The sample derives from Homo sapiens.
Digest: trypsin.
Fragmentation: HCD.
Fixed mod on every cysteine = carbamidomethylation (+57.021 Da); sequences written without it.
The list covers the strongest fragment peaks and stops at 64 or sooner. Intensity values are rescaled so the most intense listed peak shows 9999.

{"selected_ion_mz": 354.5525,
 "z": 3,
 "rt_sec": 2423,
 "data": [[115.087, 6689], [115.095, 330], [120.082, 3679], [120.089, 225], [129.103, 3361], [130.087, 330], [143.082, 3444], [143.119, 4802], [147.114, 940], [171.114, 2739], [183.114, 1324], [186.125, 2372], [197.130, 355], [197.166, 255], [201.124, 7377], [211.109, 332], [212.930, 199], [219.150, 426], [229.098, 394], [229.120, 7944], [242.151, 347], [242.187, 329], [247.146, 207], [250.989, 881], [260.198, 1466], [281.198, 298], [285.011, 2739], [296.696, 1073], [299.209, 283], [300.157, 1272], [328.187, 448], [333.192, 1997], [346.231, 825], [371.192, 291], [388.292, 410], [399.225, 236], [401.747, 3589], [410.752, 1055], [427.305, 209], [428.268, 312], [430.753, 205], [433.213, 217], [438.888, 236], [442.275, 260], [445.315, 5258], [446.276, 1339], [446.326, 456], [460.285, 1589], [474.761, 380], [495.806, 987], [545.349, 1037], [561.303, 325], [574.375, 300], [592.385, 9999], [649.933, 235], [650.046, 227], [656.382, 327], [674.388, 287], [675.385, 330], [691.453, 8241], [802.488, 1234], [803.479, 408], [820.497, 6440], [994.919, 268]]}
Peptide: AAVEVFGKLK
Confidence: almost certain
PTMs: none
Formula: C50H84N12O13
Theoretical neutral mass: 1060.6281 Da
Error: +7.1 ppm
Intensity explained: 88%
Cleavages seen: 9 of 9
From protein: HAUS augmin-like complex subunit 7 (HAUS7, Q99871)
Position in protein: 27-36
Precursor neutral mass: 1060.636 Da
Order not fixed by the main ion series: none
Fragment ions: 115.09 a2, 120.08 Imm-F, 129.10 y1-H2O, 130.09 y1-NH3, 143.08 b2, 143.12 int AV-CO, 147.11 y1, 171.11 int AV, 186.13 int GK, 201.12 int VE-CO, 211.11 int VE-H2O, 219.15 int VF-CO, 229.12 int VE, 242.15 b3, 242.19 y2-H2O, 247.15 int VF, 260.20 y2, 296.70 y5²⁺, 299.21 int GKL, 300.16 int AVE, 328.19 int VEV, 333.19 int FGK, 346.23 y6²⁺, 371.19 b4, 388.29 y3, 399.23 int AVEV, 401.75 y7-H2O²⁺, 410.75 y7²⁺, 427.31 y4-H2O, 433.21 int EVFG, 445.32 y4, 446.28 int FGKL, 460.29 y8²⁺, 495.81 y9²⁺, 592.39 y5, 691.45 y6, 802.49 y7-H2O, 820.50 y7